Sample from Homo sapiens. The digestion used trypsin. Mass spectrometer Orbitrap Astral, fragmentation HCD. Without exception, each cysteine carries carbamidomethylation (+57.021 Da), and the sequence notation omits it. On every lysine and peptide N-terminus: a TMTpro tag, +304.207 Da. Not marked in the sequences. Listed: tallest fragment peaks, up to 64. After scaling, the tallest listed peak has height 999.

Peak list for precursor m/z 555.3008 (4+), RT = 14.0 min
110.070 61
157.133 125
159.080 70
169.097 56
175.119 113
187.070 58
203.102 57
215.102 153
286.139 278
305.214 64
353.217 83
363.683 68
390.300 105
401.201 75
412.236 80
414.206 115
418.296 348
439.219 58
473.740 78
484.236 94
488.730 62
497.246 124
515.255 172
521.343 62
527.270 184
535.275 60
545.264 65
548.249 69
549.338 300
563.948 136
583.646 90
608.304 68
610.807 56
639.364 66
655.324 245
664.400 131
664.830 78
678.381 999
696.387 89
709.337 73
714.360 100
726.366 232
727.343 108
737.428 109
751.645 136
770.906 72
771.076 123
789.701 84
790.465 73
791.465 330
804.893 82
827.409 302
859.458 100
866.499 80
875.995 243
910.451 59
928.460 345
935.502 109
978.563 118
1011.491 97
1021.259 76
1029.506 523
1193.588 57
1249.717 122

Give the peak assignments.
{"imm H": 110.070, "y1": 175.119, "internal DA": 187.070, "internal TT": 203.102, "internal VD": 215.102, "internal VDA": 286.139, "cleaved tag": 305.214, "y6++": 363.683, "a1": 390.300, "internal DAIT": 401.201, "y7++": 414.206, "b1": 418.296, "y9++": 515.255, "a2": 521.343, "y4": 527.270, "b2": 549.338, "y5": 655.324, "y12++": 664.830, "b3": 678.381, "y6-NH3": 709.337, "y13++": 714.360, "y6": 726.366, "y14++": 770.906, "b4": 791.465, "y7": 827.409, "y8-H2O": 910.451, "y8": 928.460, "y9-H2O": 1011.491, "y9": 1029.506}

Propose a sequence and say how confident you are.
IMEIVDAITTTAQSHQR
Assignment confidence: 98%
Alternative assignments: none

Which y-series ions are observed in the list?
y1, y4, y5, y6, y7, y8, y9, y12, y13 and y14.

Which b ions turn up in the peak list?
b1, b2, b3 and b4.